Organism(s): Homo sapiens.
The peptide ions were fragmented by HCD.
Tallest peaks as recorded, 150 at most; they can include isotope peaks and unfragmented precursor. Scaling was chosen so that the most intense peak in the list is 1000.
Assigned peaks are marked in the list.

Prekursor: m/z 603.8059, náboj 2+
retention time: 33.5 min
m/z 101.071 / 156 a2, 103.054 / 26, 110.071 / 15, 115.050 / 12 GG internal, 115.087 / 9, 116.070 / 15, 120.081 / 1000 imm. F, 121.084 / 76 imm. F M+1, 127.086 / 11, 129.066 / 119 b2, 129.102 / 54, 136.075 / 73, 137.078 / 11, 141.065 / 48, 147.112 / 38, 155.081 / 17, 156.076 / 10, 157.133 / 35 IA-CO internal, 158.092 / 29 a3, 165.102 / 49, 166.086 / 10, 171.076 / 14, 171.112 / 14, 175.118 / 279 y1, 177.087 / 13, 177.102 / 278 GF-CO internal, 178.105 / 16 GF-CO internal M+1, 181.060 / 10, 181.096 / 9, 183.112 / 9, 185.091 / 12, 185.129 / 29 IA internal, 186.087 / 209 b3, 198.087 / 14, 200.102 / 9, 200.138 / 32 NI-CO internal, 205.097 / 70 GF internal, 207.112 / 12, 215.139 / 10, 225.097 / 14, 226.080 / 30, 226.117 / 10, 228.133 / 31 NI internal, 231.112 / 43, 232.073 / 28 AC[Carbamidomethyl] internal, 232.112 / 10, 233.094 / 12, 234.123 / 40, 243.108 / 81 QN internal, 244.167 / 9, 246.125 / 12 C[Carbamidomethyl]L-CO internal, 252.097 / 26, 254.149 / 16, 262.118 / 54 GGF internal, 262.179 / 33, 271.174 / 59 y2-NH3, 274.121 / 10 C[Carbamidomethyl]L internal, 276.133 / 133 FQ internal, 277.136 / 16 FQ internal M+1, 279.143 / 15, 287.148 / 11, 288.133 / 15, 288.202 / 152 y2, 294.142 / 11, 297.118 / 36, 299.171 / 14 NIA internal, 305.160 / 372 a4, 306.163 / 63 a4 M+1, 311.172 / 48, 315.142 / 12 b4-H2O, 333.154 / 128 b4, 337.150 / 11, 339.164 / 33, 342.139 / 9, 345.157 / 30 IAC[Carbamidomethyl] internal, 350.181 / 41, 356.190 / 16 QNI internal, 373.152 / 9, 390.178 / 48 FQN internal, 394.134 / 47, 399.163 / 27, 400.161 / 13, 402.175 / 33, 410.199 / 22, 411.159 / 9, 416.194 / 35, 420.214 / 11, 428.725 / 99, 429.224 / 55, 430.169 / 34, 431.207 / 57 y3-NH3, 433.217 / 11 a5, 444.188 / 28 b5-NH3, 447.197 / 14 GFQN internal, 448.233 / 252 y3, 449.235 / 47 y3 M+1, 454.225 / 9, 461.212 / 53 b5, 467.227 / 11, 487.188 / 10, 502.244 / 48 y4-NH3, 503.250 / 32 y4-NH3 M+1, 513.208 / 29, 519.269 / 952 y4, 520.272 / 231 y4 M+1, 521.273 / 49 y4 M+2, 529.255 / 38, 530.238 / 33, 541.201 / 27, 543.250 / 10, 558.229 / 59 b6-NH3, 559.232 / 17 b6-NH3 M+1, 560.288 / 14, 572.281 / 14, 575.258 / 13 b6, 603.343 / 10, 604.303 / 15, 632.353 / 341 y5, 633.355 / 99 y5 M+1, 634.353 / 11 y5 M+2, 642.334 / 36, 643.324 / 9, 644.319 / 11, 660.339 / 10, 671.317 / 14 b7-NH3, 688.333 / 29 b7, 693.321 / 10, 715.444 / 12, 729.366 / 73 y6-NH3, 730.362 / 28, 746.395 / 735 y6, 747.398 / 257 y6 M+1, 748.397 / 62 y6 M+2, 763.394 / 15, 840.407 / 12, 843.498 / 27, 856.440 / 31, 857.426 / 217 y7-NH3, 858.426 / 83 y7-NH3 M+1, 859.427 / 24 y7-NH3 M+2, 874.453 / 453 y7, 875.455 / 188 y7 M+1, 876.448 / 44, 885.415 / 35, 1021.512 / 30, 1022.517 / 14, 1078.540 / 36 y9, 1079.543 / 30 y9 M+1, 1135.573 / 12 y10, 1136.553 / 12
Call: AGGFQNIAC[Carbamidomethyl]LR (99%)
Chemical formula: C51H83N17O15S; Calculated mass: 1205.5975 Da; Mass error: -0.2 ppm; Intensity explained: 81%; Protein: tRNA (guanine-N(7)-)-methyltransferase (METTL1, Q9UBP6); Taxon: Homo sapiens; Observed mass: 1205.597 Da